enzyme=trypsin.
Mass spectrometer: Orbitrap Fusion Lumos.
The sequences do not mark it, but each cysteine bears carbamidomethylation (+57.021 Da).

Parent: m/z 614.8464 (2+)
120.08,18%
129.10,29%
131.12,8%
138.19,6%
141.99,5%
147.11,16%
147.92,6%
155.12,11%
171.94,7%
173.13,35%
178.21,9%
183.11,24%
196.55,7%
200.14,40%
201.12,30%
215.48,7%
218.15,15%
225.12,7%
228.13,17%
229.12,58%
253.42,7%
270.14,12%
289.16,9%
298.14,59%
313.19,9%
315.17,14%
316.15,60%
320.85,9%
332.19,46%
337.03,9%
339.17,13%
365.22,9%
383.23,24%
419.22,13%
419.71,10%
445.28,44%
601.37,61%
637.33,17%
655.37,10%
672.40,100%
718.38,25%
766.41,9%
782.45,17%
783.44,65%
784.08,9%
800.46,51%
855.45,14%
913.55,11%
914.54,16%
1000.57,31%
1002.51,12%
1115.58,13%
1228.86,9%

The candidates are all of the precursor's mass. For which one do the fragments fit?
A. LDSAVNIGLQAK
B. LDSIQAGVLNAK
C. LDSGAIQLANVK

Chosen: B (LDSIQAGVLNAK).

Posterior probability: 99%
Peak assignments:
129.10	y1-18
147.11	y1
200.14	y2-18
201.12	a2
218.15	y2
228.13	int LN
229.12	b2
298.14	b3-18
313.19	int IQA
315.17	y3-17
316.15	b3
332.19	y3
445.28	y4
601.37	y6
655.37	y7-17
672.40	y7
766.41	b8-18
783.44	y8-17
800.46	y8
913.55	y9
1000.57	y10